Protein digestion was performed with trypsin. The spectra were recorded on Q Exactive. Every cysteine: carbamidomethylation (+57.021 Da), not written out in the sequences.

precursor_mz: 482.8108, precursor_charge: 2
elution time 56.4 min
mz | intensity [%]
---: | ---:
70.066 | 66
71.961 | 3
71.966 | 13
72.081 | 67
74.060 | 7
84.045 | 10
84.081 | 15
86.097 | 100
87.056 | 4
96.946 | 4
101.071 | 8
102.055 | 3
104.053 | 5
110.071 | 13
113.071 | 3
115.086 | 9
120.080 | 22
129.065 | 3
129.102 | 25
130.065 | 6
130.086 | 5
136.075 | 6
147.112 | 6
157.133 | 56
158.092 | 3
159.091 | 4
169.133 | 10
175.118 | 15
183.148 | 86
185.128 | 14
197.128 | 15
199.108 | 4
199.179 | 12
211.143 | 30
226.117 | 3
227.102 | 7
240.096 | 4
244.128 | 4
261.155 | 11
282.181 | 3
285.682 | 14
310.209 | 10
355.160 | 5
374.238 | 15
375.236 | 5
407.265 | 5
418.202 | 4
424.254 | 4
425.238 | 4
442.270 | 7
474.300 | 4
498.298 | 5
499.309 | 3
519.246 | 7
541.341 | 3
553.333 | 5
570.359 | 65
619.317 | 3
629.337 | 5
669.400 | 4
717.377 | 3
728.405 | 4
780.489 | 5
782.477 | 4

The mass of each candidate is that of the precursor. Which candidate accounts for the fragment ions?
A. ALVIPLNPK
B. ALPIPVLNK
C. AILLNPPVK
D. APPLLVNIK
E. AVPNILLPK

Answer: B

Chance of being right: 99%
Assigned peaks: 70.066 immonium P, 72.081 immonium V, 84.081 immonium K-NH3, 86.097 immonium L/I, 87.056 immonium N, 129.102 y1-H2O, 130.086 y1-NH3, 147.112 y1, 157.133 a2, 169.133 internal PV-CO, 183.148 internal LP-CO, 185.128 b2, 197.128 internal PV, 211.143 internal LP, 244.128 y2-NH3, 261.155 y2, 282.181 b3, 285.682 y5^2+, 310.209 internal IPV, 374.238 y3, 407.265 internal PIPV, 424.254 internal PVLN, 474.300 precursor-NH3^2+, 553.333 y5-NH3, 570.359 y5, 780.489 y7